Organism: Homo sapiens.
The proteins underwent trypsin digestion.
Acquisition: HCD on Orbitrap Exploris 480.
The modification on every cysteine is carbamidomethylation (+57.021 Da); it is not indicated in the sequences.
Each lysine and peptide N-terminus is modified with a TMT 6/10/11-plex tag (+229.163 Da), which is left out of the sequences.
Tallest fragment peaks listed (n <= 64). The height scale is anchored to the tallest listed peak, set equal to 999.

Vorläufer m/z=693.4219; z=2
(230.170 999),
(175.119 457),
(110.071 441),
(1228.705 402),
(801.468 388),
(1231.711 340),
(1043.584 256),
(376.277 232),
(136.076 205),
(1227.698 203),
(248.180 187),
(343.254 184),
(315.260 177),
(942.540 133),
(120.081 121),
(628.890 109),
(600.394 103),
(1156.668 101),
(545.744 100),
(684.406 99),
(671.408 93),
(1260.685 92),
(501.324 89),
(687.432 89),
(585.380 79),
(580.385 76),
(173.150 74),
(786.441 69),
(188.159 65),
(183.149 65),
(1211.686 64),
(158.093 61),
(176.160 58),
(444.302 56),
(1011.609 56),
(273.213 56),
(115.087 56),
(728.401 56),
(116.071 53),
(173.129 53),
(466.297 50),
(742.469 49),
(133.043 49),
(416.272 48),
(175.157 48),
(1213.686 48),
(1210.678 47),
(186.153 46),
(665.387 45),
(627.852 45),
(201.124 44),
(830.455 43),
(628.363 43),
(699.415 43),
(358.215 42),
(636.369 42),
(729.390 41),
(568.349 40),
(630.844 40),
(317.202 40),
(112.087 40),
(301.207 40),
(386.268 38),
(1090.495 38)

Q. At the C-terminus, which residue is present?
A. Arginine (R).

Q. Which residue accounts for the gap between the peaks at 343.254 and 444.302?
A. Gap: 101.048 | Match: threonine (T) | Residue mass: 101.048

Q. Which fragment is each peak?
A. y1 = 175.119 | y5 = 585.380 | y6 = 699.415 | y7 = 786.441 | y9 = 942.540 | y10 = 1043.584 | b1 = 343.254 | b2 = 444.302 | b3 = 501.324 | b4 = 600.394 | b5 = 687.432 | b6 = 801.468 | b8 = 1011.609 | y1-NH3 = 158.093 | y3-NH3 = 358.215 | y5-NH3 = 568.349 | a1 = 315.260 | prec-H2O++ = 684.406 | R-NH3 immonium = 112.087 | cleaved tag = 230.170

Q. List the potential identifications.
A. LTGVSNPITVR 99%

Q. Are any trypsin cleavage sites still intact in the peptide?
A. No missed sites.

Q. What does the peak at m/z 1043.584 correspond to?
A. m/z 1043.584 is assigned as y10, that is, the last 10 residues (TGVSNPITVR), charge 1+.

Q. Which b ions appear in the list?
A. b1, b2, b3, b4, b5, b6 and b8.